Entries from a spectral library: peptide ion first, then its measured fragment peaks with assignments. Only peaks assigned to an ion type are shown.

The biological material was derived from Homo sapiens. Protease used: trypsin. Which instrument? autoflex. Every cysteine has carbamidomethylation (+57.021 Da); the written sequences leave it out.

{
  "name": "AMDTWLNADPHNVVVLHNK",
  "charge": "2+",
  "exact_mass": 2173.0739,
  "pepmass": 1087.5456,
  "moz": [398.212, 610.364, 709.436, 718.317, 733.334, 878.465, 880.440, 922.543, 928.994, 957.459, 1014.494, 1018.431, 1156.660, 1271.697],
  "height": [873, 492, 174, 377, 292, 374, 270, 403, 385, 240, 551, 999, 215, 285],
  "assignment": ["y3+", "y5+", "y6+", "b6+", "b13++", "y15++", "b16-NH3++", "y8+", "y16++", "b17++", "b18++", "b9+", "y10+", "y11+"]
}
Estimated confidence: 99%

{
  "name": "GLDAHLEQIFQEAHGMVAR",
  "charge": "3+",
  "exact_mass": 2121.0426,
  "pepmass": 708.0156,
  "moz": [371.190, 435.711, 466.236, 476.264, 480.254, 494.234, 533.284, 562.788, 573.274, 579.319, 607.316, 629.818, 653.329, 670.343, 685.343, 691.348, 736.362, 741.371, 758.372, 758.872, 795.401, 814.911, 846.395, 864.416, 870.429, 976.478, 977.500, 998.468, 1124.568, 1145.555],
  "height": [218, 181, 346, 274, 149, 356, 697, 178, 375, 416, 601, 210, 308, 999, 140, 263, 236, 376, 460, 628, 163, 363, 186, 338, 483, 258, 780, 264, 298, 284],
  "assignment": ["y7++", "y8++", "a5+", "y4+", "b9-H2O++", "b5+", "y5+", "b10++", "y10++", "a6+", "b6+", "y11++", "y6-NH3+", "y6+", "y12-NH3++", "b12++", "b7+", "y7+", "y13++", "y13++ isotope", "b14++", "y14++", "b8-H2O+", "b8+", "y8+", "y17++", "b9+", "y9+", "b10+", "y10+"]
}
Estimated confidence: 99%

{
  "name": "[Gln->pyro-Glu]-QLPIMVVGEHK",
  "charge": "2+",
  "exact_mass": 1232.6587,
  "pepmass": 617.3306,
  "moz": [284.168, 395.203, 407.261, 435.256, 441.249, 470.240, 505.279, 566.303, 569.301, 665.365, 668.368, 799.404, 1009.562],
  "height": [646, 220, 409, 682, 285, 191, 546, 254, 999, 334, 700, 975, 147],
  "assignment": ["y2+", "y3-H2O+", "a4+", "b4+", "internal PIMV", "y4+", "y9++", "b5+", "y5+", "b6+", "y6+", "y7+", "y9+"]
}
Estimated confidence: 99%

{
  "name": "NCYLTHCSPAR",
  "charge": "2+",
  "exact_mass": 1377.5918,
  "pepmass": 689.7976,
  "moz": [275.082, 343.207, 430.238, 438.137, 471.231, 551.230, 552.767, 590.268, 624.265, 632.787, 652.273, 680.799, 681.290, 727.329, 828.376, 941.461, 942.464, 1036.401, 1104.518],
  "height": [279, 153, 273, 385, 129, 107, 223, 454, 269, 161, 142, 239, 703, 999, 521, 477, 560, 171, 348],
  "assignment": ["b2+", "y3+", "y4+", "b3+", "y8++", "b4+", "y9++", "y5+", "y10-NH3++", "y10++", "b5+", "p-H2O++", "p-NH3++", "y6+", "y7+", "y8+", "y8+ isotope", "b8+", "y9+"]
}
Estimated confidence: 99%